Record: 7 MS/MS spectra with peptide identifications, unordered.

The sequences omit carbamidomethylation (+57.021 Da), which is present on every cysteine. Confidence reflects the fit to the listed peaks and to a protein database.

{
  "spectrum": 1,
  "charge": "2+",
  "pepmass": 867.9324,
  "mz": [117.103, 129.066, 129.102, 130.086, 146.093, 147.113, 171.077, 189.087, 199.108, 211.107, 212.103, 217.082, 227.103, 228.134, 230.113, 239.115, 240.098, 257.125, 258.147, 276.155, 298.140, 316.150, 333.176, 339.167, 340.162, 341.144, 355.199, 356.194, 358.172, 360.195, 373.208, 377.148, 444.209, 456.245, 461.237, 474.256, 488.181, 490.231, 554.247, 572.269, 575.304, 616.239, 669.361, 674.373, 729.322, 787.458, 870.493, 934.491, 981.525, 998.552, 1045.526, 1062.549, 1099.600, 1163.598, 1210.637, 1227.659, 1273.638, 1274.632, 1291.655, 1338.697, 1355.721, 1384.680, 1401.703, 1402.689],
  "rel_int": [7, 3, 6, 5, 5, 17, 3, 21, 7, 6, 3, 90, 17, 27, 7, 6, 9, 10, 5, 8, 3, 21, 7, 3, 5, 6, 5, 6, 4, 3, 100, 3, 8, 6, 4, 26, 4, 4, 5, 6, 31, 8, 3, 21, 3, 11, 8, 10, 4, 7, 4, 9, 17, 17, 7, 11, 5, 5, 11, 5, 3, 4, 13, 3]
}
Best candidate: SEVQQTQM[+15.9949]IVTTPEK
Certainty: 99%
Close rivals: none found
PTMs: oxidation on M8
Elemental formula: C72H123N19O28S
Taxon: Spodoptera frugiperda
Residues the ladder does not order: S1-E2
Explained peaks:
m/z 373.208: y3
m/z 217.082: b2
m/z 575.304: y5
m/z 228.134: int(VQ)
m/z 474.256: y4
m/z 189.087: a2
m/z 674.373: y6
m/z 316.150: b3
m/z 1163.598: y10
m/z 1099.600: y10-CH4SO
m/z 147.113: y1
m/z 227.103: int(PE)
m/z 1401.703: y12-H2O
m/z 787.458: y7
m/z 1227.659: y11-CH4SO
m/z 1291.655: y11
m/z 257.125: int(QQ)
m/z 934.491: y8
m/z 1062.549: y9
m/z 276.155: y2
m/z 870.493: y8-CH4SO
m/z 444.209: b4
m/z 199.108: int(TP)
m/z 998.552: y9-CH4SO
m/z 230.113: int(QT)
m/z 129.102: y1-H2O
m/z 572.269: b5
m/z 456.245: y4-H2O
m/z 356.194: int(VQQ)
m/z 1274.632: y11-NH3
m/z 355.199: y3-H2O
m/z 258.147: y2-H2O
m/z 1273.638: y11-H2O
m/z 340.162: int(QQT-H2O)
m/z 130.086: y1-NH3
m/z 1045.526: y9-NH3
m/z 358.172: int(QQT)
m/z 490.231: int(TQM[+15.9949]I)
m/z 212.103: int(QT-H2O)
m/z 1355.721: y12-CH4SO
m/z 298.140: b3-H2O
m/z 1402.689: y12-NH3
m/z 377.148: int(TQM[+15.9949])
m/z 360.195: int(M[+15.9949]IV)

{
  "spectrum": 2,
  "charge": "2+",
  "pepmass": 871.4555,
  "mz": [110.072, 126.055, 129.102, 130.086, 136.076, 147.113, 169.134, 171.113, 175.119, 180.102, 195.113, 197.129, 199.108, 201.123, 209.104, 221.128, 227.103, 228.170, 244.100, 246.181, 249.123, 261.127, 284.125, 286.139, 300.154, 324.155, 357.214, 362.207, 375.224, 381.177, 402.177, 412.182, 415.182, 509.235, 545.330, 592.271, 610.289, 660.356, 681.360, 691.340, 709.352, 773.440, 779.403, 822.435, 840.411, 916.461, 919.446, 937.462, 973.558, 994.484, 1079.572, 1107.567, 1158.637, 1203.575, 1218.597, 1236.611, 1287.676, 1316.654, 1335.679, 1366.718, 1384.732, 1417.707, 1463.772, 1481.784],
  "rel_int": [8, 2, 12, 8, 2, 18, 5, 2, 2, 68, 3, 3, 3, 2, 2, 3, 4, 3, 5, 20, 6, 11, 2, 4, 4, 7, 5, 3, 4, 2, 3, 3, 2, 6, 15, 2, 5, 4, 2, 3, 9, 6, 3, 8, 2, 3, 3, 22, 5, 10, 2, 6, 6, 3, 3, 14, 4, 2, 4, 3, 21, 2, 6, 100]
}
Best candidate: LM[+15.9949]PPEGQTVLDGLEVK
Certainty: 99%
Close rivals: none found
PTMs: oxidation on M2
Elemental formula: C76H128N18O26S
Residues the ladder does not order: L1-M2, G6-Q7, T8-V9, G12-L13
Explained peaks:
m/z 1481.784: y14
m/z 1384.732: y13
m/z 246.181: y2
m/z 147.113: y1
m/z 545.330: y5
m/z 129.102: y1-H2O
m/z 261.127: b2
m/z 130.086: y1-NH3
m/z 324.155: int(PPE)
m/z 773.440: y7
m/z 1463.772: y14-H2O
m/z 1158.637: y11
m/z 509.235: int(PPEGQ)
m/z 973.558: y9
m/z 357.214: y3-H2O
m/z 660.356: y6
m/z 227.103: int(PE)
m/z 375.224: y3
m/z 286.139: int(LDG)
m/z 1287.676: y12
m/z 300.154: int(GLE)
m/z 1366.718: y13-H2O
m/z 199.108: int(PE-CO)
m/z 412.182: int(PEGQ)
m/z 195.113: int(PP)
m/z 197.129: b2-CH4SO
m/z 228.170: y2-H2O
m/z 284.125: int(PEG)
m/z 171.113: int(GL)
m/z 201.123: int(TV)
m/z 381.177: int(PPEG)
m/z 415.182: int(DGLE)

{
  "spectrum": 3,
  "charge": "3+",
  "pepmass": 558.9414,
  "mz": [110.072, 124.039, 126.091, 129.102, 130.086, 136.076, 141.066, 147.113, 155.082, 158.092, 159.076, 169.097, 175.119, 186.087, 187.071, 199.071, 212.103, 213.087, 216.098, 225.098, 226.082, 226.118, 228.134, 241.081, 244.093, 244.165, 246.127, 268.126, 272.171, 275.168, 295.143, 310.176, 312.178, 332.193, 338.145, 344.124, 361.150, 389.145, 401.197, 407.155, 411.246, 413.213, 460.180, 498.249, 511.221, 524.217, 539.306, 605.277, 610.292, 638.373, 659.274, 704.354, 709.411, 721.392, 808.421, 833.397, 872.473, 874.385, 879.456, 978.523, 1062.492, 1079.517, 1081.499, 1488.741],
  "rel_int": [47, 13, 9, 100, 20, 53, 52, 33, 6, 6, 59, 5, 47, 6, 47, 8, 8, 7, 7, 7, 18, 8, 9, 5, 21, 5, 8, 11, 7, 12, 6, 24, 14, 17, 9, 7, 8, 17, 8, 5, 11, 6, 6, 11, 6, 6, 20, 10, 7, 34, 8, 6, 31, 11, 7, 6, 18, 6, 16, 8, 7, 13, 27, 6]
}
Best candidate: GEANTSHVASPNTVYK
Certainty: 90%
Close rivals: none found
PTMs: none
Elemental formula: C71H111N21O26
Taxon: Spodoptera frugiperda
Residues the ladder does not order: G1-E2, A3-H7, P11-V14
Explained peaks:
m/z 129.102: y1-H2O
m/z 159.076: a2
m/z 136.076: immonium Y
m/z 110.072: immonium H
m/z 187.071: b2
m/z 147.113: y1
m/z 310.176: y2
m/z 130.086: y1-NH3
m/z 879.456: y8
m/z 721.392: y6
m/z 978.523: y9
m/z 808.421: y7
m/z 1488.741: y14
m/z 704.354: y6-NH3

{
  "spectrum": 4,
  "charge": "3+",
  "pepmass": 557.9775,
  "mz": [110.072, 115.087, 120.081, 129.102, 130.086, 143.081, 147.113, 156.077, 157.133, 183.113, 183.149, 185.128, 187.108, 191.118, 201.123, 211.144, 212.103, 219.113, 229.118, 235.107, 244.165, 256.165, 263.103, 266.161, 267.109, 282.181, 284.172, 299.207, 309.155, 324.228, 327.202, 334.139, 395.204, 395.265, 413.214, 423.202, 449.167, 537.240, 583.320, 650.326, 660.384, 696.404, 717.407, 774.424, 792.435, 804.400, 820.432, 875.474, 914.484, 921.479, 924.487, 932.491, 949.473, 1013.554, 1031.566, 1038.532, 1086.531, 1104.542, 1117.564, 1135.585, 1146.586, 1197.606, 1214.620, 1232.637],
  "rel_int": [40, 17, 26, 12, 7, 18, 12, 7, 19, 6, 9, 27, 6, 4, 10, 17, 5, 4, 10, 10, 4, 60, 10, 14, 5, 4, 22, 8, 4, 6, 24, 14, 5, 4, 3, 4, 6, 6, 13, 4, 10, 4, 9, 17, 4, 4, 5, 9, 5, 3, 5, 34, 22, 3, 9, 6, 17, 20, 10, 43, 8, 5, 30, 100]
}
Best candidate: AALALPPNNNLGLEHK
Certainty: 99%
Close rivals: none found
PTMs: none
Elemental formula: C74H122N22O22
Residues the ladder does not order: G12-L13
Explained peaks:
m/z 1232.637: y11
m/z 256.165: b3
m/z 1135.585: y10
m/z 110.072: immonium H
m/z 1214.620: y11-H2O
m/z 185.128: int(AL)
m/z 327.202: b4
m/z 284.172: y2
m/z 157.133: int(AL-CO)
m/z 143.081: b2
m/z 211.144: int(LP)
m/z 115.087: a2
m/z 266.161: y2-H2O
m/z 583.320: y5
m/z 147.113: y1
m/z 129.102: y1-H2O
m/z 183.149: int(LP-CO)
m/z 299.207: a4
m/z 130.086: y1-NH3
m/z 537.240: int(PPNNN)
m/z 1038.532: y9
m/z 212.103: int(PN)
m/z 395.204: y3-H2O
m/z 924.487: y8
m/z 267.109: int(EH)
m/z 650.326: int(PPNNNL)
m/z 395.265: int(LALP)
m/z 282.181: int(ALP)
m/z 696.404: y6
m/z 792.435: y7-H2O
m/z 309.155: int(PPN)
m/z 413.214: y3

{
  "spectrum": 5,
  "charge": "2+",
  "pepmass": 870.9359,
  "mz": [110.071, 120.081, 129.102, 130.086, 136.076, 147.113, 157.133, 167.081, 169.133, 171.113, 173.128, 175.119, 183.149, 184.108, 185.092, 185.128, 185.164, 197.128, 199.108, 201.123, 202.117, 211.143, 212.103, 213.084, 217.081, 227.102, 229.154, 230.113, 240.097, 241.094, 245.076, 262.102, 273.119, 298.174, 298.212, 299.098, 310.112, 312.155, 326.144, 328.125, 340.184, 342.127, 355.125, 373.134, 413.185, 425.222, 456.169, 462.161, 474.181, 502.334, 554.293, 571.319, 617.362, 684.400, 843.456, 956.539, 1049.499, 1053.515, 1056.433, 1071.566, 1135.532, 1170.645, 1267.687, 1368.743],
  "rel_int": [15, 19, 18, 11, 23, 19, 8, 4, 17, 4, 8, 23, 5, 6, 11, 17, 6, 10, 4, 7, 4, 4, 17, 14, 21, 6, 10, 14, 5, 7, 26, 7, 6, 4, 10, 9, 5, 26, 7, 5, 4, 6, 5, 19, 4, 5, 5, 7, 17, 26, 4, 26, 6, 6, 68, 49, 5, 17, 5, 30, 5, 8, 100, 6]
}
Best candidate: DEQTPVDLPEDTLLR
Certainty: 99%
Close rivals: none found
PTMs: none
Elemental formula: C74H121N19O29
Taxon: Spodoptera frugiperda
Residues the ladder does not order: D1-E2, P9-E10, T12-L14
Explained peaks:
m/z 1267.687: y11
m/z 843.456: y7
m/z 956.539: y8
m/z 1071.566: y9
m/z 312.155: int(PVD)
m/z 245.076: b2
m/z 502.334: y4
m/z 175.119: y1
m/z 217.081: a2
m/z 373.134: b3
m/z 212.103: int(QT-H2O)
m/z 169.133: int(PV-CO)
m/z 474.181: b4
m/z 230.113: int(QT)
m/z 197.128: int(PV)
m/z 1170.645: y10
m/z 227.102: int(PE)
m/z 1368.743: y12
m/z 617.362: y5
m/z 342.127: int(PED)
m/z 456.169: b4-H2O
m/z 355.125: b3-H2O
m/z 183.149: int(LP-CO)
m/z 199.108: int(TP)
m/z 211.143: int(LP)
m/z 298.174: int(TPV)
m/z 202.117: int(QT-CO)
m/z 340.184: int(LPE)
m/z 171.113: int(TP-CO)

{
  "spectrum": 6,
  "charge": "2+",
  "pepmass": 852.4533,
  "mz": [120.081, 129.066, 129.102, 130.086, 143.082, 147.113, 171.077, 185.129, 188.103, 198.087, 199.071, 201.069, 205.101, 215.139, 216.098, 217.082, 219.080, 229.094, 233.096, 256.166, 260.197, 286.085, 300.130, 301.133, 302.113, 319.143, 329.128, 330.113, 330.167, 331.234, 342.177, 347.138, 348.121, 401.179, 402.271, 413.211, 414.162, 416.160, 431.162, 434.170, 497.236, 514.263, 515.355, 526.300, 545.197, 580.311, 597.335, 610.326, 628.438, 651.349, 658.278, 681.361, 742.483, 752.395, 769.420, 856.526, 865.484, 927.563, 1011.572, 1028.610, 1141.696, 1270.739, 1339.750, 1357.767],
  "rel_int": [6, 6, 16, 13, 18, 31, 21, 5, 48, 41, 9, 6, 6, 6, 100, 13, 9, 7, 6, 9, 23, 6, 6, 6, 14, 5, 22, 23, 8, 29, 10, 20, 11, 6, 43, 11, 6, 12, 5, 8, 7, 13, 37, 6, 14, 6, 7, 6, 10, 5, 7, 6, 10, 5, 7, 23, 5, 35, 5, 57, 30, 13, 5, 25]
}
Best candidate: NTMSELTANNILAALK
Certainty: 99%
Close rivals: none found
PTMs: none
Elemental formula: C72H126N20O25S
Residues the ladder does not order: N1-T2
Explained peaks:
m/z 216.098: b2
m/z 1028.610: y10
m/z 188.103: a2
m/z 402.271: y4
m/z 198.087: b2-H2O
m/z 515.355: y5
m/z 927.563: y9
m/z 147.113: y1
m/z 1141.696: y11
m/z 331.234: y3
m/z 1357.767: y13
m/z 260.197: y2
m/z 856.526: y8
m/z 330.113: b3-NH3
m/z 329.128: b3-H2O
m/z 347.138: b3
m/z 143.082: int(AA)
m/z 129.102: y1-H2O
m/z 217.082: int(SE)
m/z 130.086: y1-NH3
m/z 1270.739: y12
m/z 416.160: b4-H2O
m/z 413.211: int(ANNI)
m/z 348.121: int(MSE)
m/z 742.483: y7
m/z 628.438: y6
m/z 342.177: int(NNI)
m/z 199.071: b2-NH3
m/z 219.080: int(MS)
m/z 256.166: int(LAA)
m/z 330.167: int(SEL)
m/z 434.170: b4
m/z 229.094: int(NN)
m/z 215.139: int(LT)
m/z 201.069: int(MS-H2O)
m/z 205.101: int(TM-CO)
m/z 401.179: int(TANN)
m/z 300.130: int(ANN)
m/z 233.096: int(TM)
m/z 319.143: a3
m/z 1339.750: y13-H2O
m/z 185.129: int(LA)

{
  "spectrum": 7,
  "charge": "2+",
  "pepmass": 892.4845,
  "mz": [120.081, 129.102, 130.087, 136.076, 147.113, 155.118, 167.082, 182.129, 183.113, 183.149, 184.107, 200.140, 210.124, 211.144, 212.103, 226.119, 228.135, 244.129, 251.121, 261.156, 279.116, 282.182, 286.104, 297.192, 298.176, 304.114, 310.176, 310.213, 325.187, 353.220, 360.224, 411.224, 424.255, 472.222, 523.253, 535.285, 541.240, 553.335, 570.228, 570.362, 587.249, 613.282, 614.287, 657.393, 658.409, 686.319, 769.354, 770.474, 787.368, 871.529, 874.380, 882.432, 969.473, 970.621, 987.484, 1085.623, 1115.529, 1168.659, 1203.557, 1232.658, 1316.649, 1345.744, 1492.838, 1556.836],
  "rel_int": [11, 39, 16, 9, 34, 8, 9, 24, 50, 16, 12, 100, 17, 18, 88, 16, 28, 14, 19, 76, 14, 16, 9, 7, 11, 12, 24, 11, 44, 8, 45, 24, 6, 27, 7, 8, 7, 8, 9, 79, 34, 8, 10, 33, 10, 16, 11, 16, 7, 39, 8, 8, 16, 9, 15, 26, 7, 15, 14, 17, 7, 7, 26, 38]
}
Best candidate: QVPNLM[+15.9949]DVTLSPIVNK
Certainty: 99%
Close rivals: none found
PTMs: oxidation on M6
Elemental formula: C78H134N20O25S
Residues the ladder does not order: Q1-V2, D7-V8, P12-I13
Explained peaks:
m/z 200.140: a2
m/z 212.103: int(PN)
m/z 570.362: y5
m/z 261.156: y2
m/z 360.224: y3
m/z 325.187: b3
m/z 871.529: y8
m/z 129.102: y1-H2O
m/z 1556.836: y14
m/z 587.249: int(PNLM[+15.9949]D)
m/z 147.113: y1
m/z 657.393: y6
m/z 228.135: b2
m/z 472.222: int(PNLM[+15.9949])
m/z 1492.838: y14-CH4SO
m/z 1085.623: y10
m/z 211.144: int(PI)
m/z 1232.658: y11
m/z 210.124: b2-H2O
m/z 686.319: int(PNLM[+15.9949]DV)
m/z 130.087: y1-NH3
m/z 770.474: y7
m/z 183.149: int(PI-CO)
m/z 1168.659: y11-CH4SO
m/z 244.129: y2-NH3
m/z 184.107: int(PN-CO)
m/z 298.176: int(LSP)
m/z 310.213: int(PIV)
m/z 535.285: b5-NH3
m/z 553.335: y5-NH3
m/z 1345.744: y12
m/z 297.192: a3
m/z 424.255: int(VPNL)

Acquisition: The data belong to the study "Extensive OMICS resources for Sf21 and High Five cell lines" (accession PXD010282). Species listed for the study: Spodoptera frugiperda and Trichoplusia ni. Proteins were cut into peptides with trypsin. These are deconvoluted peaks, so an ion of higher charge, the precursor included, can appear at its 1+ m/z.